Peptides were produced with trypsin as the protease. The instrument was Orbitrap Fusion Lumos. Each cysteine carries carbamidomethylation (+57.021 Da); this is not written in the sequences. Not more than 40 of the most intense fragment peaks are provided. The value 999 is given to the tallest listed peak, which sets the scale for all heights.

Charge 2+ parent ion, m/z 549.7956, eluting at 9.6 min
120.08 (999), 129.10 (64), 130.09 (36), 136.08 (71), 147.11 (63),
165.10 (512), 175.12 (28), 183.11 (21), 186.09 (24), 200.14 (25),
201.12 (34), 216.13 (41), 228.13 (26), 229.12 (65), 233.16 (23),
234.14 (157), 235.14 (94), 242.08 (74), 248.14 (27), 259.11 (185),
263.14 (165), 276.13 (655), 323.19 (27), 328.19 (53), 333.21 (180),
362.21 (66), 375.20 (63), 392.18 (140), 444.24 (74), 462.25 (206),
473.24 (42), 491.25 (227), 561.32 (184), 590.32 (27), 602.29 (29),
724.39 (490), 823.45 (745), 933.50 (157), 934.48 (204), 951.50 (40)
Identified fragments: 147.11 = y1, 234.14 = y2, 333.21 = y3, 462.25 = y4, 561.32 = y5, 724.39 = y6, 823.45 = y7, 951.50 = y8, 276.13 = b2, 375.20 = b3, 129.10 = y1-H2O, 130.09 = y1-NH3, 216.13 = y2-H2O, 444.24 = y4-H2O, 933.50 = y8-H2O, 259.11 = b2-NH3, 248.14 = a2, 200.14 = int(QV-CO), 201.12 = int(VE-CO), 228.13 = int(QV), 229.12 = int(VE), 235.14 = int(VY-CO), 263.14 = int(VY), 328.19 = int(VEV), 362.21 = int(VYV), 392.18 = int(YVE), 491.25 = int(VYVE), 120.08 = F immonium, 136.08 = Y immonium
First choice: FQVYVEVSK - confident
Theoretical neutral mass: 1097.5757 Da; Precursor mass error: +0.9 ppm; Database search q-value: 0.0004